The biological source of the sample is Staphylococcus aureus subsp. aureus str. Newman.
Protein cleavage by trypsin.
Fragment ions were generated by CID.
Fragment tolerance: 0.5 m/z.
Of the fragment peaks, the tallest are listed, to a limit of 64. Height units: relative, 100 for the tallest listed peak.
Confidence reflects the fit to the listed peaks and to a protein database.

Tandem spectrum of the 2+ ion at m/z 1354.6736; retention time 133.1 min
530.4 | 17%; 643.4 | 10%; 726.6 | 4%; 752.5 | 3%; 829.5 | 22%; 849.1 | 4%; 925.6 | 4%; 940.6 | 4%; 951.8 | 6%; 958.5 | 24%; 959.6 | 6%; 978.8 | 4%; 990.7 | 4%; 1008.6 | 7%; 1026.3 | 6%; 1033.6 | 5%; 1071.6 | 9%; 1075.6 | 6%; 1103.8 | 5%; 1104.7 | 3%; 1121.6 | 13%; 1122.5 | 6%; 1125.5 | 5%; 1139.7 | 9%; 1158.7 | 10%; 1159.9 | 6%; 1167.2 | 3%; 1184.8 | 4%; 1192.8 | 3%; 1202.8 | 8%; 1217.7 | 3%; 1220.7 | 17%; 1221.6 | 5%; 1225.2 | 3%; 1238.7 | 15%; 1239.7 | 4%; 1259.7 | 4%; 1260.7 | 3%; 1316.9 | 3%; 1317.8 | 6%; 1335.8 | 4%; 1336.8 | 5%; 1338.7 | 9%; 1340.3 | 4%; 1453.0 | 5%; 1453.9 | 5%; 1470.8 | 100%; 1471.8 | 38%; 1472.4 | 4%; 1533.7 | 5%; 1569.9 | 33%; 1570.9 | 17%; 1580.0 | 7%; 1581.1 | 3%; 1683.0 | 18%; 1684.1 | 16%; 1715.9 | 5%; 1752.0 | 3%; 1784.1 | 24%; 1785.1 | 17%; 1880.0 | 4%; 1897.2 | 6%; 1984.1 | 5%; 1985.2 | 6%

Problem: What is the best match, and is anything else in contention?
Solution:
1. YPEFTSSLTLVNPTSIEGELPEER	high, 98%

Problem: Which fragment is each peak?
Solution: 530.4 y4, 643.4 y5, 829.5 y7, 925.6 b8, 958.5 y8, 959.6 y8 M+1, 1008.6 b9-H2O, 1071.6 y9, 1121.6 b10-H2O, 1122.5 b10-H2O M+1, 1139.7 b10, 1158.7 y10, 1159.9 y10 M+1, 1220.7 b11-H2O, 1238.7 b11, 1239.7 b11 M+1, 1259.7 y11, 1260.7 y11 M+1, 1335.8 b12-NH3, 1338.7 y12-H2O, 1470.8 y13, 1471.8 y13 M+1, 1533.7 b14-NH3, 1569.9 y14, 1570.9 y14 M+1, 1683.0 y15, 1684.1 y15 M+1, 1784.1 y16, 1785.1 y16 M+1, 1897.2 y17, 1984.1 y18, 1985.2 y18 M+1

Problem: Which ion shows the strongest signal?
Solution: The signal at m/z 1470.8 corresponds to y13, namely the last 13 residues (NPTSIEGELPEER), charge 1+.